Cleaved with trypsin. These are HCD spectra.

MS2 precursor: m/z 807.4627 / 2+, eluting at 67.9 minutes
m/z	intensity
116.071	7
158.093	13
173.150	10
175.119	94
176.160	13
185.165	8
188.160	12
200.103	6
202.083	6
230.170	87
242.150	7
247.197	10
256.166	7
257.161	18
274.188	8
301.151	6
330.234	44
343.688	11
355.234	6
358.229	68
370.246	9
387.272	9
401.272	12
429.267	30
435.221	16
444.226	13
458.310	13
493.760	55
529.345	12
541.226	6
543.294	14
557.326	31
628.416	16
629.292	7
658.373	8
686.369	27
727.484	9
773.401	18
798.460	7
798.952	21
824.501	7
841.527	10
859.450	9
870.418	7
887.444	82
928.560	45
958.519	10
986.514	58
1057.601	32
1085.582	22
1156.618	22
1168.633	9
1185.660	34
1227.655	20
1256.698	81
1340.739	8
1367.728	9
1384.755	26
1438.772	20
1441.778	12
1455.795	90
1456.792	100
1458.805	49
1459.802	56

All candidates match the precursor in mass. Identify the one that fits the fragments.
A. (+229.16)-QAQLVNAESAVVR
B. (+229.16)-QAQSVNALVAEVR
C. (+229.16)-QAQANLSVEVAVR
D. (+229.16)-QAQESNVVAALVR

Option D. Matched b and y fragment ions: 9 for A, 9 for B, 9 for C and 23 for D.

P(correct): 0.99
Labelled peaks:
158.093 y_1-17
175.119 y_1
200.103 internal AQ
202.083 internal SN
230.170 intact tag
242.150 internal VAA
256.166 internal AAL
257.161 y_2-17
274.188 y_2
301.151 internal SNV
330.234 a_1
355.234 internal VAAL
358.229 b_1
370.246 y_3-17
387.272 y_3
401.272 a_2
429.267 b_2
458.310 y_4
529.345 y_5
557.326 b_3
628.416 y_6
658.373 a_4
686.369 b_4
727.484 y_7
773.401 b_5
798.460 p-18^2
798.952 p-17^2
824.501 y_8-17
841.527 y_8
859.450 a_6
870.418 b_6-17
887.444 b_6
928.560 y_9
958.519 a_7
986.514 b_7
1057.601 y_10
1085.582 b_8
1156.618 b_9
1168.633 y_11-17
1185.660 y_11
1227.655 b_10
1256.698 y_12
1340.739 b_11